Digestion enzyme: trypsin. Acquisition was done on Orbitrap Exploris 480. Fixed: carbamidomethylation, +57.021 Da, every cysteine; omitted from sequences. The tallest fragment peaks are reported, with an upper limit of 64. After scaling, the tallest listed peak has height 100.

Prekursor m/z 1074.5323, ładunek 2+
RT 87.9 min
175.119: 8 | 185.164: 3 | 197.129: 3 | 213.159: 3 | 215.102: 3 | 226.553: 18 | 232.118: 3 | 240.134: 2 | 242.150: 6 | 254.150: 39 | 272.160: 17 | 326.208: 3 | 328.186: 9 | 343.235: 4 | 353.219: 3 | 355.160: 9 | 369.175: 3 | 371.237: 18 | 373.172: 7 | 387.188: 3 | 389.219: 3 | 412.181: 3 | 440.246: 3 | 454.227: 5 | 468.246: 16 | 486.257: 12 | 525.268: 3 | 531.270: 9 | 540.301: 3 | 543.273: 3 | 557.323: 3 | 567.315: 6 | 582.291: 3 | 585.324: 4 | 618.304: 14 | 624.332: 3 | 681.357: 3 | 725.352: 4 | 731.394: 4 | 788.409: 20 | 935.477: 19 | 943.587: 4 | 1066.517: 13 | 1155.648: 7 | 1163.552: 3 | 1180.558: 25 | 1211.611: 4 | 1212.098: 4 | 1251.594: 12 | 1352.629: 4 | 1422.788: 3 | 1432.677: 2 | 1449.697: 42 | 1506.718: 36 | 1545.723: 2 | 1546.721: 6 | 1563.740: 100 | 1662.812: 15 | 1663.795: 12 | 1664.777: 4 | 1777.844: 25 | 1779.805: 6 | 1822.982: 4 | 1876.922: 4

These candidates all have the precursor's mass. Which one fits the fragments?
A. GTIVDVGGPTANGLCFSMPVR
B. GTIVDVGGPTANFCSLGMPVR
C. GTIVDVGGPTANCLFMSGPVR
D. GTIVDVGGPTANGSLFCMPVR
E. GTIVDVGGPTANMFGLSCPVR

Candidate E. Per candidate, the matched b and y ions number 16 for A, 16 for B, 16 for C, 16 for D and 18 for E.

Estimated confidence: very high, 99%
Annotation:
175.119 y1
371.237 y3
531.270 y4
618.304 y5
731.394 y6
788.409 y7
935.477 y8
1066.517 y9
1180.558 y10
1251.594 y11
1449.697 y13
725.352 y13 2+
1506.718 y14
1563.740 y15
1662.812 y16
272.160 b3
486.257 b5
585.324 b6
1432.677 y13-NH3
1545.723 y15-H2O
1546.721 y15-NH3
254.150 b3-H2O
353.219 b4-H2O
468.246 b5-H2O
567.315 b6-H2O
624.332 b7-H2O
681.357 b8-H2O
185.164 int. IV-CO
197.129 int. PV
213.159 int. IV
215.102 int. VD
328.186 int. IVD